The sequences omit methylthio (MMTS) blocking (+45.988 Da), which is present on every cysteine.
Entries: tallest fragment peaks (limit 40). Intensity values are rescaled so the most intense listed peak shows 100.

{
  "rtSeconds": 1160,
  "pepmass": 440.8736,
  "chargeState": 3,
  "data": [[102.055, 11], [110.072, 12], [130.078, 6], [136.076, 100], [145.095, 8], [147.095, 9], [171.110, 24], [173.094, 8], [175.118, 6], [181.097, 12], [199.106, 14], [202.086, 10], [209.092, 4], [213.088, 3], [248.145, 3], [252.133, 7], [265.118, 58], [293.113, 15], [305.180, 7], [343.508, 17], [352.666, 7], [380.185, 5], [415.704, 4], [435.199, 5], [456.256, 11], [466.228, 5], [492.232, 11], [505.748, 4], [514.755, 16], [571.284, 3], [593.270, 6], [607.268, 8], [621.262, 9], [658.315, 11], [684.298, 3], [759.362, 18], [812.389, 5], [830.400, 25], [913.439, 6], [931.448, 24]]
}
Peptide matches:
#1 YEPTATSEHGTK (confidence 99%)
Modifications: none | Precursor error: -0.3 ppm | Matched intensity: 72% | Backbone bonds with an ion: 7 of 11 | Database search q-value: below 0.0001 | Observed mass: 1319.599 Da | Order not fixed by the main ion series: Y1-E2, E8-H9, G10-K12
Fragment annotation:
305.180	y3
571.284	y5
658.315	y6
759.362	y7
380.185	y7++
830.400	y8
415.704	y8++
931.448	y9
466.228	y9++
514.755	y10++
343.508	y10+++
293.113	b2
812.389	y8-H2O
913.439	y9-H2O
505.748	y10-H2O++
265.118	a2
435.199	prec-NH3+++
181.097	internal PT-H2O
199.106	internal PT
102.055	Imm-E
110.072	Imm-H
136.076	Imm-Y

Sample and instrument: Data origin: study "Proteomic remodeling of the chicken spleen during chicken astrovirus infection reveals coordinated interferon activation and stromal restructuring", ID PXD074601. The material is from Gallus gallus. Sample details: strain: specific-pathogen-free White Leghorn; material: spleen; time: 4 days post-infection. Peptides were produced with trypsin as the protease. Spectrometer: Q Exactive.